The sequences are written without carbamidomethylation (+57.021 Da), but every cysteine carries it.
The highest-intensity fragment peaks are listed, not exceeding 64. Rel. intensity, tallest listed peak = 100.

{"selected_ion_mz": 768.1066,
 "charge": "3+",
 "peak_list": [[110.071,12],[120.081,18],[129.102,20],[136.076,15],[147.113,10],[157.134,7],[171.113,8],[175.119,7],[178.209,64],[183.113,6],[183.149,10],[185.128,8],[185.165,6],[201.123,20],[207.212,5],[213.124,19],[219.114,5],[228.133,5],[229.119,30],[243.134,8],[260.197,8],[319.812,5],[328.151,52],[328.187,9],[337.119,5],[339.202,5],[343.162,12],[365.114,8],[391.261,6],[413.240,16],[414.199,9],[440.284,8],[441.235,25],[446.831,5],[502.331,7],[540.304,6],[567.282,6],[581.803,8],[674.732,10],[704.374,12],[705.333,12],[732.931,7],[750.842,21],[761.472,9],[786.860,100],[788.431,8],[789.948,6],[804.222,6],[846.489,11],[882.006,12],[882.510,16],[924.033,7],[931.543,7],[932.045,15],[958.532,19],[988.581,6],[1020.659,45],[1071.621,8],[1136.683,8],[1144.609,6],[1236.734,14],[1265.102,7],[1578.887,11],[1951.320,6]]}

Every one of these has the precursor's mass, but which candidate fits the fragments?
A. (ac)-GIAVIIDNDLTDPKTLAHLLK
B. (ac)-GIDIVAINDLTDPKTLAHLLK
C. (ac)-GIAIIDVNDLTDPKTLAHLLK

Choose B, (ac)-GIDIVAINDLTDPKTLAHLLK.

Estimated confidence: 99%
Peak identities: [(110.071, "immonium H"), (129.102, "y1-H2O"), (147.113, "y1"), (185.128, "a2"), (213.124, "b2"), (260.197, "y2"), (328.151, "b3"), (328.187, "internal-DIV"), (343.162, "internal-IND"), (413.240, "a4"), (414.199, "internal-AIND"), (440.284, "internal-PKTL"), (441.235, "b4"), (540.304, "b5"), (732.931, "y13^2"), (789.948, "y14^2"), (846.489, "y15^2"), (882.006, "y16^2"), (882.510, "y16^2 isotope"), (931.543, "y17^2"), (932.045, "y17^2 isotope"), (1020.659, "y9"), (1236.734, "y11"), (1578.887, "y14")]